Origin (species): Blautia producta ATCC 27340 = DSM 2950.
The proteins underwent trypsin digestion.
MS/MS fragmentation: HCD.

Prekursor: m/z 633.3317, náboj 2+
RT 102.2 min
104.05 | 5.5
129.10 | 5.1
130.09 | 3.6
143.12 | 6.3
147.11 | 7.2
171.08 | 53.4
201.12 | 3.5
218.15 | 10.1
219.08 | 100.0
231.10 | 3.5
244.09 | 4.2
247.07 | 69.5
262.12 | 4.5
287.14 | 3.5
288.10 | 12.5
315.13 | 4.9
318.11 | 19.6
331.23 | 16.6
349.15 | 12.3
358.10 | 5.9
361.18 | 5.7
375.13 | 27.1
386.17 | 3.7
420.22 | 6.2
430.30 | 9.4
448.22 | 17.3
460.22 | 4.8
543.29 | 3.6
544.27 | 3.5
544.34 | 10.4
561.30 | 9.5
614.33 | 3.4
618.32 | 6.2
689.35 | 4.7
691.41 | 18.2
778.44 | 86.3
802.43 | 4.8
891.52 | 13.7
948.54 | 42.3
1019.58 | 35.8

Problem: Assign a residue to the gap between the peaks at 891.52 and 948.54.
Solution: The gap comes to 57.02. The residue that fits is glycine (G), residue mass 57.02.

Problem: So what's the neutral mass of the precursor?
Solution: Neutral mass = 2 × (m/z − 1.00728) = 1264.649 Da.

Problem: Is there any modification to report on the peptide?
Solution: No modifications to list.

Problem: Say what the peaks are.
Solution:
147.11 y1
218.15 y2
331.23 y3
430.30 y4
544.34 y5
691.41 y6
778.44 y7
891.52 y8
948.54 y9
1019.58 y10
247.07 b2
318.11 b3
375.13 b4
129.10 y1-H2O
130.09 y1-NH3
201.12 y2-NH3
219.08 a2
262.12 FN internal
349.15 SFN internal
361.18 FNV internal
448.22 SFNV internal
104.05 imm(M)

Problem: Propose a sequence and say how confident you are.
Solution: DMAGISFNVLAK
Confidence: 0.99

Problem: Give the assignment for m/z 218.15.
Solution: m/z 218.15 corresponds to y2, i.e. the last 2 residues (AK), charge 1+.

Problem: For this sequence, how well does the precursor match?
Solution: +0.2 ppm, based on a calculated m/z of 633.3316.

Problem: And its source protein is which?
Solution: Helix-turn-helix transcriptional regulator (GXM18_11905, A0ABX6JBJ5), residues 24 to 35.

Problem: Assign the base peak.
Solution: The signal at m/z 219.08 is annotated a2: the first 2 residues (DM), charge 1+, minus CO.